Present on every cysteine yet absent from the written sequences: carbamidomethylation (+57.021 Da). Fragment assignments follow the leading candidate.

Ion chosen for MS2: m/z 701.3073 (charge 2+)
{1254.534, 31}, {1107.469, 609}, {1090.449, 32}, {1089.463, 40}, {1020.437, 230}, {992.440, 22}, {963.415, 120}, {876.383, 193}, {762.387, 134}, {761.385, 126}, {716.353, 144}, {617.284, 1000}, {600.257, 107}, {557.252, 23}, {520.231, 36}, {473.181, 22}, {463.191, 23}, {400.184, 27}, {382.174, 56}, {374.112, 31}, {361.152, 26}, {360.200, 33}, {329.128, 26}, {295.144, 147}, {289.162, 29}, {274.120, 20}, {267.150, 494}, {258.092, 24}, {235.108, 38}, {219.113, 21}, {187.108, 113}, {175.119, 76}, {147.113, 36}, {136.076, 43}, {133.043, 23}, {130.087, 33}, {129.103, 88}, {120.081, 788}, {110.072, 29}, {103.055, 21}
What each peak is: [(175.119, "y1"), (289.162, "y2"), (360.200, "y3"), (520.231, "y4"), (617.284, "y5"), (716.353, "y6"), (876.383, "y7"), (963.415, "y8"), (1020.437, "y9"), (1107.469, "y10"), (1254.534, "y11"), (295.144, "b2"), (382.174, "b3"), (600.257, "y5-NH3"), (1089.463, "y10-H2O"), (1090.449, "y10-NH3"), (267.150, "a2"), (235.108, "int(FS)"), (258.092, "int(PC)"), (329.128, "int(PCA)"), (120.081, "Imm-F"), (133.043, "Imm-C(cam)")]
Proposed peptide: FFSGSCVPCANR
Confidence in the match: 0.99
Error: +2.5 ppm | Share of listed intensity explained: 84% | Bond coverage: 11 of 11

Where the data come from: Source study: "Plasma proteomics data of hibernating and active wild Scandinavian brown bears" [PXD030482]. The biological material was derived from Ursus arctos arctos. Sample conditions: material: blood plasma (EDTA); extract: 50K MWCO filter permeate. For digestion, trypsin was used. Spectra were recorded on Q Exactive HF using HCD fragmentation.